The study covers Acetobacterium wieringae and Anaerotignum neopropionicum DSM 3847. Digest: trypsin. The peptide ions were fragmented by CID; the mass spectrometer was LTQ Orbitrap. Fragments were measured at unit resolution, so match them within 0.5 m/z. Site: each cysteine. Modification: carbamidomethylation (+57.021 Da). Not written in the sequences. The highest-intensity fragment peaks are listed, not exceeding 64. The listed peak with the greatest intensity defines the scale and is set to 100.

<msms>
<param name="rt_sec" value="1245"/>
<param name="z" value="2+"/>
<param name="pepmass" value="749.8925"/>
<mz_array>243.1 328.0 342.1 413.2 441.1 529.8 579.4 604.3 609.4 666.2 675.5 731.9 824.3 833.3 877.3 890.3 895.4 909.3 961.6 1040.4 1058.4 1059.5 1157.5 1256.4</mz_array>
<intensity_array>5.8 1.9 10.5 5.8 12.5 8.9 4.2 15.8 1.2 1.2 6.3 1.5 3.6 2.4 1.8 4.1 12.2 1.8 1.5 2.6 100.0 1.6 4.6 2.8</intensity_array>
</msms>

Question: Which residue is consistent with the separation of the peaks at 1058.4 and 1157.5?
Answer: The gap comes to 99.1. The residue that fits is valine (V), residue mass 99.1.

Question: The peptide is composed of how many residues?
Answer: Peptide length = 16 residues.

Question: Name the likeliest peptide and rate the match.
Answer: IEVVPAGSAAPGSTDK
P(correct): 0.99

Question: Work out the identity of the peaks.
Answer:
| m/z | ion |
|---|---|
| 243.1 | b2 |
| 342.1 | b3 |
| 413.2 | a4 |
| 441.1 | b4 |
| 529.8 | y12^2 |
| 579.4 | y13^2 |
| 604.3 | y6 |
| 675.5 | y7 |
| 824.3 | b9 |
| 833.3 | y9 |
| 877.3 | b10-H2O |
| 890.3 | y10 |
| 895.4 | b10 |
| 1040.4 | y12-H2O |
| 1058.4 | y12 |
| 1059.5 | y12 isotope |
| 1157.5 | y13 |
| 1256.4 | y14 |

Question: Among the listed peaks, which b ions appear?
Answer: b2, b3, b4, b9 and b10.

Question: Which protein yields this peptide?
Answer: Ig domain-containing protein (FXB42_06645, A0A5D0WQN7, Acetobacterium wieringae), residues 167 to 182.

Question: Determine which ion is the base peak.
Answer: m/z 1058.4 = y12; the last 12 residues (PAGSAAPGSTDK), charge 1+.

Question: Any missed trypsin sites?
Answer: Missed sites: 0.